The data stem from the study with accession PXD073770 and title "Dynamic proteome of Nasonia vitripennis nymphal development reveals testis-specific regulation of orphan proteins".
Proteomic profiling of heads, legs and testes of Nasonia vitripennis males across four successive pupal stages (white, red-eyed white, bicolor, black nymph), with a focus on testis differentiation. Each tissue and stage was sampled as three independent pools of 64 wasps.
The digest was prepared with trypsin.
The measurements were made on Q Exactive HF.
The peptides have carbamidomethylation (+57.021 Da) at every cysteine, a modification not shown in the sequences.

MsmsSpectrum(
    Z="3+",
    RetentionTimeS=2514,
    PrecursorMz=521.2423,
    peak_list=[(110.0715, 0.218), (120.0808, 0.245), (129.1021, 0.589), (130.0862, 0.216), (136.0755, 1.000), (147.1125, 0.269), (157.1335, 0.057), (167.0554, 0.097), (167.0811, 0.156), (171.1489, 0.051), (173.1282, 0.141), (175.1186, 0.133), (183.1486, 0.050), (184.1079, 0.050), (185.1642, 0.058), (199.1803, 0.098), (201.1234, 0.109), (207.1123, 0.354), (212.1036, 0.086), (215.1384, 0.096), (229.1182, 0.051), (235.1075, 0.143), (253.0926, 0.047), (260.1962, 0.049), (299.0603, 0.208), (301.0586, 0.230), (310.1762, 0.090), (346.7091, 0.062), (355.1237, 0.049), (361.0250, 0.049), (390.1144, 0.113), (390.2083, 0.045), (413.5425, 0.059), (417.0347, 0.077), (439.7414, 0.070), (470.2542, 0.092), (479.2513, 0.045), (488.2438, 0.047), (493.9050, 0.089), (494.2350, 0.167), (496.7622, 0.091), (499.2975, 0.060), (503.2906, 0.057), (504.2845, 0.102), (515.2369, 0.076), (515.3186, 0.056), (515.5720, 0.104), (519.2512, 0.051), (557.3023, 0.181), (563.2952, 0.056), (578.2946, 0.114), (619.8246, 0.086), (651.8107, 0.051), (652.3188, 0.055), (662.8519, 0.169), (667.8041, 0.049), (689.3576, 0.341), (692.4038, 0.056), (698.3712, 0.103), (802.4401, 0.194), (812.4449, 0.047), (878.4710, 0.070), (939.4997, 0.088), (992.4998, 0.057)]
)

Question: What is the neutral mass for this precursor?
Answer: In daltons, 1560.705, from (m/z − 1.00728) × 3.

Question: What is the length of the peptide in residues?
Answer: It has 12 residues.

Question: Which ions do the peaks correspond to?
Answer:
| m/z | ion |
|---|---|
| 136.0755 | imm Y |
| 129.1021 | y1-H2O+ |
| 147.1125 | y1+ |
| 120.0808 | imm F |
| 130.0862 | y1-NH3+ |
| 578.2946 | y9++ |
| 390.1144 | b3-NH3+ |
| 515.5720 | parent-NH3+++ |
| 496.7622 | y8++ |
| 515.2369 | parent-H2O+++ |
| 439.7414 | y7++ |
| 878.4710 | y7+ |
| 346.7091 | y5++ |
| 992.4998 | y8+ |
| 692.4038 | y5+ |
| 651.8107 | y10++ |
| 488.2438 | y8-NH3++ |

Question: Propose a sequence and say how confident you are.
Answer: QMM[Oxidation]YNGELRFEK
ID confidence: highly likely
Further peaks fit a co-eluting peptide: YASINAHLGIEQSR [z=3] - y1+ 175.1186, b2+ 235.1075, y3+ 390.2083, y4+ 519.2512, y6+ 689.3576, y7+ 802.4401, y8+ 939.4997